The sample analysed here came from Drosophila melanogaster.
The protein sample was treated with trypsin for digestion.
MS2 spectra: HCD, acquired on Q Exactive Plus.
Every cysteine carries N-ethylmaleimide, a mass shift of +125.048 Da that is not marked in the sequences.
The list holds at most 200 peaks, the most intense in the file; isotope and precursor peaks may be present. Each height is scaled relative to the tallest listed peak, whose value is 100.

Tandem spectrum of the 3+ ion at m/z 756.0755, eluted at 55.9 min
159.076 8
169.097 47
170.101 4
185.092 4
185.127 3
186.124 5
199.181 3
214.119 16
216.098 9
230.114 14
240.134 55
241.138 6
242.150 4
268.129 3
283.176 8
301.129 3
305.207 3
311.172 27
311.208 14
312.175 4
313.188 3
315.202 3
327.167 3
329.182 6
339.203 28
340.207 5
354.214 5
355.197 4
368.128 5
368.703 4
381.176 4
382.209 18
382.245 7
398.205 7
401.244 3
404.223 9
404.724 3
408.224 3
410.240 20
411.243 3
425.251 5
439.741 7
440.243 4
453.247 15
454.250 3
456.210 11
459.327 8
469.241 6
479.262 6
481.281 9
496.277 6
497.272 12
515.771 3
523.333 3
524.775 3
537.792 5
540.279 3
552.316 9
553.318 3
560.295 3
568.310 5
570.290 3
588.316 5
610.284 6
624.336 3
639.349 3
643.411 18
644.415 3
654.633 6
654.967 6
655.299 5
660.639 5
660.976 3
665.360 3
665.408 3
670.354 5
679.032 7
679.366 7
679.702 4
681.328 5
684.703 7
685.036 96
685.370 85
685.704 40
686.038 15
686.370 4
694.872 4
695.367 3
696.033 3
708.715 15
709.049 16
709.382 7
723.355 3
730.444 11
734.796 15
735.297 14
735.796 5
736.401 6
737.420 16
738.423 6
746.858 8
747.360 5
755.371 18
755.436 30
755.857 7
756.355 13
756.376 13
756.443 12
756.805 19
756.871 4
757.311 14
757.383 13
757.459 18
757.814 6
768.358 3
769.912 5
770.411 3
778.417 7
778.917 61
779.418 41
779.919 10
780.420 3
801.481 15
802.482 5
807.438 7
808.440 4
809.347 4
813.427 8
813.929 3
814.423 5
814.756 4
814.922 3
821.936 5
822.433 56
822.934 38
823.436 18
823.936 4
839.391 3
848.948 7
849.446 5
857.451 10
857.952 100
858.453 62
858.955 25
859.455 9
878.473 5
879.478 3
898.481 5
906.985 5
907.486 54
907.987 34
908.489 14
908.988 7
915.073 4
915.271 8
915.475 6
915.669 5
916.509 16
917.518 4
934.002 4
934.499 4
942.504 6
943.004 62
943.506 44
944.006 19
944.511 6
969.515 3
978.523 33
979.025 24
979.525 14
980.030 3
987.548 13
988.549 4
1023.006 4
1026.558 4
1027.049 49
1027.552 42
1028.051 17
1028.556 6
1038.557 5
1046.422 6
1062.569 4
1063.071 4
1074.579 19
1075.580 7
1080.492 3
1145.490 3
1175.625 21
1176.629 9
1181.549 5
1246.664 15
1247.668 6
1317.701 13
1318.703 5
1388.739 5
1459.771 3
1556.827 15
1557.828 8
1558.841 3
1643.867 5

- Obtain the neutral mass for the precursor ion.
  Computed: 2265.205 Da. Method: (m/z − 1.00728) × 3.

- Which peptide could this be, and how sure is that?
  AAAPAAVASPAAAATSADASPSPAK[+8.0142]K[+8.0142], probability 99%

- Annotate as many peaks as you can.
  857.95  y19++
685.04  y23+++
685.37  y23+++ iso1
858.45  y19++ iso1
943.00  y21++
778.92  y17++
822.43  y18++
240.13  int AAP
907.49  y20++
1027.05  y23++
169.10  int AP
943.51  y21++ iso1
1027.55  y23++ iso1
779.42  y17++ iso1
685.70  y23+++ iso2
822.93  y18++ iso1
907.99  y20++ iso1
978.52  y22++
339.20  int PAAV
311.17  b4
858.96  y19++ iso2
979.03  y22++ iso1
1175.63  y12
410.24  int PAAVA
944.01  y21++ iso2
1074.58  y11
382.21  b5
823.44  y18++ iso2
643.41  y6
1028.05  y23++ iso2
709.05  y24+++ iso1
214.12  b3
916.51  y9
1246.66  y13
453.25  b6
1556.83  y17
708.72  y24+++
801.48  y8
686.04  y23+++ iso3
979.53  y22++ iso2
908.49  y20++ iso2
1317.70  y14
987.55  y10
497.27  int PAAVAS
730.44  y7
779.92  y17++ iso2
552.32  b7
859.46  y19++ iso3
1176.63  y12 iso1
1557.83  y17 iso1
459.33  y4
283.18  a4
813.43  y18-H2O++
159.08  int AS
1075.58  y11 iso1
908.99  y20++ iso3
807.44  b10
709.38  y24+++ iso2
848.95  y19-H2O++
1247.67  y13 iso1
329.18  int AVAS
944.51  y21++ iso3
241.14  int AAP iso1
1028.56  y23++ iso3
588.32  y12++
802.48  y8 iso1
1388.74  y15
354.21  a5
878.47  b11
425.25  a6
340.21  int PAAV iso1
1318.70  y14 iso1
769.91  y17-H2O++
537.79  y11++
849.45  y19-H2O++ iso1
1643.87  y18
186.12  a3
823.94  y18++ iso3
170.10  int AP iso1
934.00  y21-H2O++
1062.57  y24++
988.55  y10 iso1
934.50  y21-H2O++ iso1
1063.07  y24++ iso1
917.52  y9 iso1
242.15  int AAV
355.20  int VASP
312.18  b4 iso1
808.44  b10 iso1
694.87  y15++
185.09  int SP
780.42  y17++ iso3
401.24  y8++
980.03  y22++ iso3
454.25  b6 iso1
1558.84  y17 iso2
327.17  int ASPA
644.42  y6 iso1
313.19  int AAVA
305.21  int PAK[+8.0142]
411.24  int PAAVA iso1
813.93  y18-H2O++ iso1
969.52  y22-H2O++
879.48  b11 iso1
770.41  y17-H2O++ iso1
553.32  b7 iso1
1459.77  y16